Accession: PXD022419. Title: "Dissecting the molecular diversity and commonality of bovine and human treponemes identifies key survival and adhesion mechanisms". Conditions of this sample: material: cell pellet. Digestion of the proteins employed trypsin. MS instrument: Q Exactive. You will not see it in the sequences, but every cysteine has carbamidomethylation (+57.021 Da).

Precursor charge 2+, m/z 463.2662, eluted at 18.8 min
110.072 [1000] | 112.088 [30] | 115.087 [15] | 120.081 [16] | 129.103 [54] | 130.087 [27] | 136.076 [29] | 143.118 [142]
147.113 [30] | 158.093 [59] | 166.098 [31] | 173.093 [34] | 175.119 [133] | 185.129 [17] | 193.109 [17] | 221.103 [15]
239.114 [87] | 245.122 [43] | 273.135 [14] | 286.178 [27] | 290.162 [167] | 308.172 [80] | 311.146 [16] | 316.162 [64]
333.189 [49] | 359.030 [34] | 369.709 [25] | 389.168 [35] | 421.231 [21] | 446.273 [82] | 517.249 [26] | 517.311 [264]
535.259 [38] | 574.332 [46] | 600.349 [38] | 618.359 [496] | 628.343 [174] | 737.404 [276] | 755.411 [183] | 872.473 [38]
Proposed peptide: GIHTAIASR
ID confidence: 0.99
Modifications: none
Chemical formula: C39H68N14O12
Calculated mass: 924.5141 Da
Error: +4.0 ppm
Bonds covered: 6 of 8
Measured neutral mass: 924.518 Da
Order not fixed by the main ion series: G1-I2, A7-S8
Ion assignments:
175.119  y1
333.189  y3
446.273  y4
517.311  y5
618.359  y6
755.411  y7
308.172  b3
158.093  y1-NH3
245.122  y2-NH3
316.162  y3-NH3
600.349  y6-H2O
737.404  y7-H2O
290.162  b3-H2O
143.118  a2
173.093  internal TA
185.129  internal AI
221.103  internal HT-H2O
239.114  internal HT
286.178  internal TAI
110.072  immonium H
112.088  immonium R-NH3